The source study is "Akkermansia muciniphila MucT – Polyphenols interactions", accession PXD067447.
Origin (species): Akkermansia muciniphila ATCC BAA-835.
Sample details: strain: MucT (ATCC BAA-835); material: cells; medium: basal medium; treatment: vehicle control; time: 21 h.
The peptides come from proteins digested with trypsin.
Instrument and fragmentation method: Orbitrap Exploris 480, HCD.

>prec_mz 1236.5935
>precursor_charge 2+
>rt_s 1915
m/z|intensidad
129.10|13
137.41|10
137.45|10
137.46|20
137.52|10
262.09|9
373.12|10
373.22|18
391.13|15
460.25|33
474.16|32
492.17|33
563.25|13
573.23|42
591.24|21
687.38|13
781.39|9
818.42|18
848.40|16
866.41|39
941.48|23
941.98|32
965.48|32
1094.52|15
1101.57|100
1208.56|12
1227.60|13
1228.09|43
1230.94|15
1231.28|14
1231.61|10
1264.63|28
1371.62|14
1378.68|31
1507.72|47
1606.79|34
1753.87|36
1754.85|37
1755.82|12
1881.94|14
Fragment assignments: b2 (262.09) | b3-H2O (373.12) | y3 (373.22) | b3 (391.13) | y4 (460.25) | b4-H2O (474.16) | b4 (492.17) | a5 (563.25) | b5-H2O (573.23) | b5 (591.24) | y6 (687.38) | y7 (818.42) | b7-H2O (848.40) | b7 (866.41) | y16++ (941.48) | y16++ isotope (941.98) | b8 (965.48) | b9 (1094.52) | y10 (1101.57) | b10 (1208.56) | parent-NH3++ (1228.09) | y11 (1264.63) | b11 (1371.62) | y12 (1378.68) | y13 (1507.72) | y14 (1606.79) | y15 (1753.87) | y16 (1881.94)
Sequences that fit:
* C(+71.04)SETVKFVENYPSVMNISPTR - 75%
Measured neutral mass: 2471.172 Da